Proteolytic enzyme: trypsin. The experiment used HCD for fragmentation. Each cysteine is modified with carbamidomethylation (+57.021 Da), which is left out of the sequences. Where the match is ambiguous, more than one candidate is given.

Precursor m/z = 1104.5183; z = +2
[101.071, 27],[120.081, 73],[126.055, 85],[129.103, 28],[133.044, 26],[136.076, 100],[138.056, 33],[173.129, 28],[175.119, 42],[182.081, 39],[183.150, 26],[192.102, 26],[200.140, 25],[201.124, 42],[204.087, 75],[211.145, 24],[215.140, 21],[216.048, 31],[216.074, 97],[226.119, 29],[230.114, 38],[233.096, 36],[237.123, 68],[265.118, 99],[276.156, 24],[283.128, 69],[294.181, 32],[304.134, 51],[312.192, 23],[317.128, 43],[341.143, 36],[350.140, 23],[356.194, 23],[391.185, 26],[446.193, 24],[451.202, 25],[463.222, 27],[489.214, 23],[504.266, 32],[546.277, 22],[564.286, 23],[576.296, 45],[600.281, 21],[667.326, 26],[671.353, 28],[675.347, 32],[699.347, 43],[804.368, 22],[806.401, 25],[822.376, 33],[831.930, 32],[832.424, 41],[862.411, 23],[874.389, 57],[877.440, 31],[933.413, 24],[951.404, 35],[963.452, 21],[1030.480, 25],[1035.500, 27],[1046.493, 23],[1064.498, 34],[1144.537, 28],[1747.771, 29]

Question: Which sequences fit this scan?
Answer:
#1 TMAFLEEELPITACGVYTY (99%)

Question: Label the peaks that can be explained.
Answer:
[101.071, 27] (?),[120.081, 73] (immonium F),[126.055, 85] (?),[129.103, 28] (?),[133.044, 26] (immonium C(cam)),[136.076, 100] (immonium Y),[138.056, 33] (?),[173.129, 28] (?),[175.119, 42] (?),[182.081, 39] (y1),[183.150, 26] (?),[192.102, 26] (?),[200.140, 25] (?),[201.124, 42] (?),[204.087, 75] (?),[211.145, 24] (?),[215.140, 21] (?),[216.048, 31] (?),[216.074, 97] (?),[226.119, 29] (?),[230.114, 38] (?),[233.096, 36] (b2),[237.123, 68] (?),[265.118, 99] (y2-H2O),[276.156, 24] (?),[283.128, 69] (y2),[294.181, 32] (int PIT-H2O),[304.134, 51] (b3),[312.192, 23] (int PIT),[317.128, 43] (int CGV),[341.143, 36] (?),[350.140, 23] (?),[356.194, 23] (?),[391.185, 26] (?),[446.193, 24] (y3),[451.202, 25] (b4),[463.222, 27] (?),[489.214, 23] (?),[504.266, 32] (?),[546.277, 22] (b5-H2O),[564.286, 23] (b5),[576.296, 45] (?),[600.281, 21] (int PITACG),[667.326, 26] (?),[671.353, 28] (?),[675.347, 32] (?),[699.347, 43] (?),[804.368, 22] (b7-H2O),[806.401, 25] (?),[822.376, 33] (b7),[831.930, 32] (?),[832.424, 41] (?),[862.411, 23] (?),[874.389, 57] (?),[877.440, 31] (?),[933.413, 24] (?),[951.404, 35] (?),[963.452, 21] (?),[1030.480, 25] (?),[1035.500, 27] (?),[1046.493, 23] (b9-H2O),[1064.498, 34] (b9),[1144.537, 28] (y10),[1747.771, 29] (?)